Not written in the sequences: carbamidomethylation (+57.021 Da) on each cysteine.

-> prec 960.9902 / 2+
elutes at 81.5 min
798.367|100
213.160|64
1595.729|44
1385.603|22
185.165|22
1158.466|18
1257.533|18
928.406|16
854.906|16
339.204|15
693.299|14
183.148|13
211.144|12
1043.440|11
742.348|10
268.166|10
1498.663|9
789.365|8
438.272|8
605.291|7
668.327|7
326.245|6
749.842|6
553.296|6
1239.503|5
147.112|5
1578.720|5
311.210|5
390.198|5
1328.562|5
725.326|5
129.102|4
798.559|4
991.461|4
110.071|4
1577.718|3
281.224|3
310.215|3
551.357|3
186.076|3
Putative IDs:
- VLIPLGAVDDGEHSQNEK [high]
Modifications: none
Elemental formula: C82H133N23O30
Monoisotopic mass: 1919.9589 Da
Explained intensity: 93%
Backbone bonds with an ion: 13 of 17
Protein: Beta-Ala-His dipeptidase (CNDP1, Q96KN2)
Taxon: Homo sapiens
Measured neutral mass: 1919.966 Da
Cleavage: one end was not made by the enzyme
Fragment annotation: 110.071 = imm. H, 129.102 = y1-H2O, 147.112 = y1, 183.148 = internal-IP-CO, 185.165 = a2, 211.144 = internal-IP, 213.160 = b2, 268.166 = internal-PLG, 326.245 = b3, 339.204 = internal-PLGA, 390.198 = y3, 438.272 = internal-PLGAV, 553.296 = internal-PLGAVD, 605.291 = y5, 693.299 = y13++, 725.326 = y6-NH3, 742.348 = y6, 749.842 = y14++, 789.365 = y15-H2O++, 798.367 = y15++, 854.906 = y16++, 928.406 = y8, 1043.440 = y9, 1158.466 = y10, 1257.533 = y11, 1328.562 = y12, 1385.603 = y13, 1498.663 = y14, 1577.718 = y15-H2O, 1578.720 = y15-H2O isotope, 1595.729 = y15

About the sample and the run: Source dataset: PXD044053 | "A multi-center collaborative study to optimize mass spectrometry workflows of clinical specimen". Organism(s): Homo sapiens. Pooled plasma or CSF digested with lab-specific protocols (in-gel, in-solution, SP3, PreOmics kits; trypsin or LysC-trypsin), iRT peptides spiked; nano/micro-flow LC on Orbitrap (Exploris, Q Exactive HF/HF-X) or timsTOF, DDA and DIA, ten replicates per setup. Proteolytic enzyme: trypsin. Which fragmentation method? HCD.